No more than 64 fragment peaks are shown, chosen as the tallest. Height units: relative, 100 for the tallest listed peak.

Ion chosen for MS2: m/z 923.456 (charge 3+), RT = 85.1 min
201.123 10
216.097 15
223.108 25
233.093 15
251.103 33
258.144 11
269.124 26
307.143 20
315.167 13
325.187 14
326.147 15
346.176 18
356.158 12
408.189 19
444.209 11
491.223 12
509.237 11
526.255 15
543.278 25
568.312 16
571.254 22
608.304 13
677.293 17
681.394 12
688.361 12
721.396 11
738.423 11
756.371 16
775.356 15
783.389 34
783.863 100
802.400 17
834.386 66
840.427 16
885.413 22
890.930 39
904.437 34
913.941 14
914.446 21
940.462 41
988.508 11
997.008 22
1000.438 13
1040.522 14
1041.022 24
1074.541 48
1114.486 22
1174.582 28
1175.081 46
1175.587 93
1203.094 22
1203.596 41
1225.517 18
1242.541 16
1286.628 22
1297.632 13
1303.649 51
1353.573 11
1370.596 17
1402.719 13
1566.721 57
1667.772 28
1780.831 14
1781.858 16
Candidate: YSLGPGNSLVITPVQQNDEGKYTC(cam)K
How sure: confident, 99%
Alternative assignments: -
Modified residues: carbamidomethylation on C24
Theoretical neutral mass: 2767.3487 Da
Explained intensity: 71%
Backbone bonds with an ion: 18 of 24
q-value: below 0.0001
Protein match: Neuroglian (NEMVEDRAFT_v1g240518, A7RT95)
Residues: 550-574
Measured neutral mass: 2767.346 Da
Peaks accounted for:
m/z 783.863: y13^2+
m/z 1175.587: y21^2+ 2nd isotope
m/z 834.386: y14^2+
m/z 1566.721: y13
m/z 1175.081: y21^2+ isotope
m/z 940.462: y16^2+
m/z 1203.596: y22^2+ isotope
m/z 890.930: y15^2+
m/z 251.103: b2
m/z 1174.582: y21^2+
m/z 1667.772: y14
m/z 269.124: internal PGN
m/z 223.108: a2
m/z 1041.022: y18^2+ isotope
m/z 885.413: y7
m/z 571.254: y4
m/z 1203.094: y22^2+
m/z 997.008: y17^2+
m/z 1114.486: y9
m/z 307.143: y2
m/z 408.189: y3
m/z 1225.517: y10-NH3
m/z 346.176: b3-H2O
m/z 1370.596: y11
m/z 677.293: y11-NH3^2+
m/z 802.400: y22^3+
m/z 756.371: y6
m/z 568.312: internal PGNSLV
m/z 1242.541: y10
m/z 775.356: y13-NH3^2+
m/z 233.093: b2-H2O
m/z 326.147: internal GPGN
m/z 1040.522: y18^2+
m/z 325.187: internal PVQ
m/z 315.167: internal NSL
m/z 1000.438: y8
m/z 356.158: internal PGNS
m/z 1353.573: y11-NH3
m/z 988.508: b10
m/z 258.144: internal SLG
m/z 201.123: internal SL

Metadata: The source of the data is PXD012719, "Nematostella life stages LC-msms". The specimen is from Nematostella vectensis. For digestion, trypsin was used. The spectra come from Q Exactive, and fragmentation was by HCD.